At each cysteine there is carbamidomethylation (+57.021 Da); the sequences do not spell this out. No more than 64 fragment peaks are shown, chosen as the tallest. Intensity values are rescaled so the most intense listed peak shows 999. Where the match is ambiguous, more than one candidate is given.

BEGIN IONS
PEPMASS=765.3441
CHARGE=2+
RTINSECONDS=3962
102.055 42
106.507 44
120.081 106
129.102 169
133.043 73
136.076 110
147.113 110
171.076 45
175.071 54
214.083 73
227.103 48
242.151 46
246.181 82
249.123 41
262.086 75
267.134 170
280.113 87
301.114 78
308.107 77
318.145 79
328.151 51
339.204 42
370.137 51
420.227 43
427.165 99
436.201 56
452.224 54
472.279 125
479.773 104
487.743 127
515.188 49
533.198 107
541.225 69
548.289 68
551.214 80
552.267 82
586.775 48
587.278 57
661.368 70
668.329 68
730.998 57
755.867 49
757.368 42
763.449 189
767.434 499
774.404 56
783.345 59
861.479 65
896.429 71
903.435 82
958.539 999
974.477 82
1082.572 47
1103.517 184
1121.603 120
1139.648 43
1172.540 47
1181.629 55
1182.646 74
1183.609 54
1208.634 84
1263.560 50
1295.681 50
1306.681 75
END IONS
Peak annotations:
102.055	imm. E
120.081	imm. F
133.043	a1
249.123	y2-18
267.134	y2
280.113	a2
308.107	b2
339.204	internal-PLQ
427.165	y3
436.201	b3
452.224	b7^2
487.743	b8^2
552.267	b9^2
668.329	internal-PLQEAE
757.368	b6-17
774.404	b6
903.435	b7
974.477	b8
1103.517	b9
1263.560	b10
First choice: CFKPLQEAECTF (high, 99%)
Mods: only the fixed ones
Chemical formula: C67H100N16O21S2
Theoretical neutral mass: 1528.6690 Da
Error: +3.0 ppm
Intensity explained: 26%
Bonds covered: 7 of 11
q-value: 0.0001
From protein: Trefoil factor 3 (TFF3, Q07654)
Stretches of unproven order: C1-F2, P4-Q6, T11-F12

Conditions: Species: Homo sapiens. Conditions of this sample: material: tracheal aspirate; clinical group: intubated premature infant with lung injury. The peptides come from proteins digested with trypsin. Setup: Q Exactive, HCD.